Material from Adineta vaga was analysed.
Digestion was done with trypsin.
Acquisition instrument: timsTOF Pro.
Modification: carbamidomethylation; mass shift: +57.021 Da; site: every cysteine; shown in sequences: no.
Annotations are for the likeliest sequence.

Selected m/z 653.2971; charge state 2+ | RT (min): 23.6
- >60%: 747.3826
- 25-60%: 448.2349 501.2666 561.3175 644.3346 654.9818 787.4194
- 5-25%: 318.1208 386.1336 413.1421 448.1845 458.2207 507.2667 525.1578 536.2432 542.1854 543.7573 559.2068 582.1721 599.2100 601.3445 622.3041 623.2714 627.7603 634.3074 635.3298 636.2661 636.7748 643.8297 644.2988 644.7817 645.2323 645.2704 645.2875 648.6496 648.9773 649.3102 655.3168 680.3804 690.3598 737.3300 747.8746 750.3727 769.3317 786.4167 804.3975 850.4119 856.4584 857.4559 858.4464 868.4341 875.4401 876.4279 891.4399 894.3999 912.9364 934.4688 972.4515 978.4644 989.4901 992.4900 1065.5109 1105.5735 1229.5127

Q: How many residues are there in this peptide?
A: Its length is 11 residues.

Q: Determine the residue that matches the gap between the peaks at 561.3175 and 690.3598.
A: Subtraction gives 129.0423, which matches the residue mass of glutamate (E) (129.0426).

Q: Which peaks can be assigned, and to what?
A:
448.2349,y3 +CIR
561.3175,y4 +I
690.3598,y5 +E
747.3826,y6 +G
875.4401,y7 +Q
989.4901,y8 +N
559.2068,b5
972.4515,y8-NH3
543.7573,y9-NH3++
413.1421,b4-H2O
542.1854,b5-NH3
599.2100,b6-NH3
644.7817,precursor-NH3++
645.2875,precursor-NH3++ isotope

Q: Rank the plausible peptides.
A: SDNNQGEICIR - 99%

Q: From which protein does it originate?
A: long-chain-fatty-acid--CoA ligase (OKA104_LOCUS20173, A0A819DGU9, Adineta steineri), residues 478 to 488.

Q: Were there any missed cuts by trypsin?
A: No site was missed.

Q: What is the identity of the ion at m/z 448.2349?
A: The peak at m/z 448.2349 is the ion y3, which here means the last 3 residues (CIR), charge 1+.